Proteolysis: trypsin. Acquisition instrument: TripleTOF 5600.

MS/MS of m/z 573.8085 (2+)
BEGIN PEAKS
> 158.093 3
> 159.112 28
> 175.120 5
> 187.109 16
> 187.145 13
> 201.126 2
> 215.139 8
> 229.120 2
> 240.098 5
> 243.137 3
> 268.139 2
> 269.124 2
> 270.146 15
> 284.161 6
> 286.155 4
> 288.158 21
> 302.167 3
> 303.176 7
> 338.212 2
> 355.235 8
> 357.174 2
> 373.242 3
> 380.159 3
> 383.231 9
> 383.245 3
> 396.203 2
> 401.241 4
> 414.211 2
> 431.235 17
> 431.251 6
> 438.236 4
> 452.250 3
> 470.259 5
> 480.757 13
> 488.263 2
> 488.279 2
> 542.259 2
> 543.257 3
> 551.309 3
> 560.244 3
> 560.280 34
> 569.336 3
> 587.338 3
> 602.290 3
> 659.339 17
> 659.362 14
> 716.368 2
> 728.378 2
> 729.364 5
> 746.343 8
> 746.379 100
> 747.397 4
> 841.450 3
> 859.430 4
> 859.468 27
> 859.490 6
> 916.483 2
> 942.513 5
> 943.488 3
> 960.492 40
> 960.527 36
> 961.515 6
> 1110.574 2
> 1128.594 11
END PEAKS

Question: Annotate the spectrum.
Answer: {"y1 +R": 175.120, "y2 +Q": 303.176, "y3 +Q": 431.235, "y4 +E": 560.280, "y5 +V": 659.339, "y6 +S": 746.379, "y7 +L": 859.468, "y8 +T": 960.527, "y8++": 480.757, "b2 +SV": 187.109, "b3 +T": 288.158, "b4 +L": 401.241, "b5 +S": 488.279, "b6 +V": 587.338, "b7 +E": 716.368, "y1-NH3": 158.093, "y2-NH3": 286.155, "y3-NH3": 414.211, "y4-H2O": 542.259, "y4-NH3": 543.257, "y6-H2O": 728.378, "y6-NH3": 729.364, "y7-H2O": 841.450, "y8-H2O": 942.513, "y8-NH3": 943.488, "b3-H2O": 270.146, "b4-H2O": 383.231, "b5-H2O": 470.259, "b6-H2O": 569.336, "a2": 159.112, "a4": 373.242, "internal TL-CO": 187.145, "internal VT": 201.126, "internal TL": 215.139, "internal VE": 229.120}

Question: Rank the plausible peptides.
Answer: SVTLSVEQQR
ID confidence: confident

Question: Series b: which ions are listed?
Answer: b2, b3, b4, b5, b6 and b7.

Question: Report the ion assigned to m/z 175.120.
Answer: At m/z 175.120: y1, corresponding to the last residue (R), charge 1+.

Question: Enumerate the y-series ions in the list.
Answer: y1, y2, y3, y4, y5, y6, y7 and y8.

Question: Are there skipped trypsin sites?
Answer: None were missed.